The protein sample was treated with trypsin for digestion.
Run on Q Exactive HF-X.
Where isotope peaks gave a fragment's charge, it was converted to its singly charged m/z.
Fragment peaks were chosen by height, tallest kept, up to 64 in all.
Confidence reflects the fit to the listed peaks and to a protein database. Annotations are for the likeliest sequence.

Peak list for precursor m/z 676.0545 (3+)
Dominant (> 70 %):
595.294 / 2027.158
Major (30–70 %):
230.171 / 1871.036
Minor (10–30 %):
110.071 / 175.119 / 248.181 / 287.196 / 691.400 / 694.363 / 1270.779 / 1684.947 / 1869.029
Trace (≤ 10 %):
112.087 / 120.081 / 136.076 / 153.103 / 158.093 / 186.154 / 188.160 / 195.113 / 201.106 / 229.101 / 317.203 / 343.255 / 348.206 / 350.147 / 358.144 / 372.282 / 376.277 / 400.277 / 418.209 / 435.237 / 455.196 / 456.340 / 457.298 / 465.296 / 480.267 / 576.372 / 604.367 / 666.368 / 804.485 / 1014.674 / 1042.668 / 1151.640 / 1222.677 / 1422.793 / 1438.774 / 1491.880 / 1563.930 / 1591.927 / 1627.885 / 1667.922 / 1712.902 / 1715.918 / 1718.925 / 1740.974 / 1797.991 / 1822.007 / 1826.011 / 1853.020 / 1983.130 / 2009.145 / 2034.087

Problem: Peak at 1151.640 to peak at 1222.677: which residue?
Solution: The gap is 71.037, which matches alanine (A), residue mass 71.037.

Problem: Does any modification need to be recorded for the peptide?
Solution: Yes. Modification list: a TMT 6/10/11-plex tag on the N-terminus and a TMT 6/10/11-plex tag on K10.

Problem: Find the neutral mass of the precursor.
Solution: Neutral mass = 3 × (m/z − 1.00728) = 2025.142 Da.

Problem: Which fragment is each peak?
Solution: 175.119 (y1 +R) | 435.237 (y3 +PY) | 1151.640 (y9) | 1222.677 (y10 +A) | 1422.793 (y12 +SI) | 287.196 (b1 +(+229.16)-G) | 400.277 (b2 +L) | 457.298 (b3 +G) | 604.367 (b4 +F) | 691.400 (b5 +S) | 804.485 (b6 +I) | 1591.927 (b13) | 158.093 (y1-NH3) | 418.209 (y3-NH3) | 372.282 (a2) | 576.372 (a4) | 1563.930 (a13) | 112.087 (imm R-NH3) | 120.081 (imm F) | 136.076 (imm Y) | 230.171 (tag ion)

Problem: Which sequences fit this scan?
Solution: (+229.16)-GLGFSIAGGK(+229.16)GSTPYR
P(correct): 99%

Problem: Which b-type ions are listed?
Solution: b1, b2, b3, b4, b5, b6 and b13.